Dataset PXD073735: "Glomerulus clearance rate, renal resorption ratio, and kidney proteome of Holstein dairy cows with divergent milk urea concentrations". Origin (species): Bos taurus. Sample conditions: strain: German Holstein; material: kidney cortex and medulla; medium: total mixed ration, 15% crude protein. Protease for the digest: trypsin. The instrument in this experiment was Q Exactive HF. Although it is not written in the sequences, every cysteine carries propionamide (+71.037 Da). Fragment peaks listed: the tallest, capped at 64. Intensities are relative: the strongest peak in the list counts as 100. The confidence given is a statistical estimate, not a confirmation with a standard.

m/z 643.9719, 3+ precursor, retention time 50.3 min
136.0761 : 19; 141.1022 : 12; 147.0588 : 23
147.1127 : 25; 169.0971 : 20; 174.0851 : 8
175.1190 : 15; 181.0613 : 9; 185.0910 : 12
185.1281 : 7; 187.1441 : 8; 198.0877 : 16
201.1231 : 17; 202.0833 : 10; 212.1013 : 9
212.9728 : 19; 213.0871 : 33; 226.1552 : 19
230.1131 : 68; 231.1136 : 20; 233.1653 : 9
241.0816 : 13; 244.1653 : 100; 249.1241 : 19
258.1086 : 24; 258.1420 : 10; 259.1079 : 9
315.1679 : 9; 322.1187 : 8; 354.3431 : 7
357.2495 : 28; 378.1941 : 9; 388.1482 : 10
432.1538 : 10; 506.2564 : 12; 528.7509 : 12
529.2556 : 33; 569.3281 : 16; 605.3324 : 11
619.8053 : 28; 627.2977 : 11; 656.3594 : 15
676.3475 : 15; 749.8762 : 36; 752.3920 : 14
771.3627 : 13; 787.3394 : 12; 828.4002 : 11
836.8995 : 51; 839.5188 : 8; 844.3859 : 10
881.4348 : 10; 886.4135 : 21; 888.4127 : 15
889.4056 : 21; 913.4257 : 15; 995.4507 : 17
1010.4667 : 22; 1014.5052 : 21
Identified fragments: {"y1+ +K": 147.11, "y2+ +P": 244.17, "y3+ +L": 357.25, "y5+ +PD": 569.33, "y6+ +S": 656.36, "y8+ +DD": 886.41, "y9+ +K": 1014.51, "y11++ +SH": 619.81, "y12++ +L": 676.35, "y13++ +F": 749.88, "y14++ +C": 836.90, "b2+ +NE[Methyl]": 258.11, "b3+ +C": 432.15, "b13++": 787.34, "y2-H2O+": 226.16, "b2-NH3+": 241.08, "a2+": 230.11, "internal SP": 185.09, "internal LS": 201.12, "internal PD": 213.09, "internal CF": 322.12}
Candidate: NE[Methyl]CFLSHKDDSPDLPK (0.90)
PTMs: methylation on E2
Elemental formula: C83H128N22O29S
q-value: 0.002
Protein match: Albumin (ALB, P02769)
Position in protein: 123-138
Organism: Bos taurus
Measured neutral mass: 1928.894 Da
Stretches of unproven order: N1-E2, S6-H7, P12-D13